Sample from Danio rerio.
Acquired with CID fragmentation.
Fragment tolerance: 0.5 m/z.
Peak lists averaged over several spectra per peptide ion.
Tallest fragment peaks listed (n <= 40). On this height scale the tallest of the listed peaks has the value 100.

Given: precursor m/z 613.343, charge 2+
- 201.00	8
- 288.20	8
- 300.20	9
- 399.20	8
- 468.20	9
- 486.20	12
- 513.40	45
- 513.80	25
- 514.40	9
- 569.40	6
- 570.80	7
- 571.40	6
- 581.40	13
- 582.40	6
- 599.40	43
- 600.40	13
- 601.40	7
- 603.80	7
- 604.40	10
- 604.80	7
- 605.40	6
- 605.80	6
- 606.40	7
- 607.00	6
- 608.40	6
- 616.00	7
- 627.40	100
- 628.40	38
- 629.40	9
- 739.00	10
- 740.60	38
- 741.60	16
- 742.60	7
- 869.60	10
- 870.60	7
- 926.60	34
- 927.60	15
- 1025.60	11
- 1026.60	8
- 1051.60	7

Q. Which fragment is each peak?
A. 288.20: y2; 627.40: y5; 740.60: y6; 869.60: y7; 926.60: y8; 1025.60: y9; 513.40: y9^2; 201.00: b2; 300.20: b3; 486.20: b5; 599.40: b6; 1051.60: b10; 468.20: b5-18; 581.40: b6-18; 571.40: a6; 604.40: parent-18^2; 582.40: b6-18+i; 600.40: b6+i; 628.40: y5+i; 741.60: y6+i; 870.60: y7+i; 927.60: y8+i; 1026.60: y9+i

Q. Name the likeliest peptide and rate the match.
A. AEVGELPEIIR - 99%

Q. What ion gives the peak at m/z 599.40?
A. Assignment for m/z 599.40: b6, i.e. the first 6 residues (AEVGEL), charge 1+.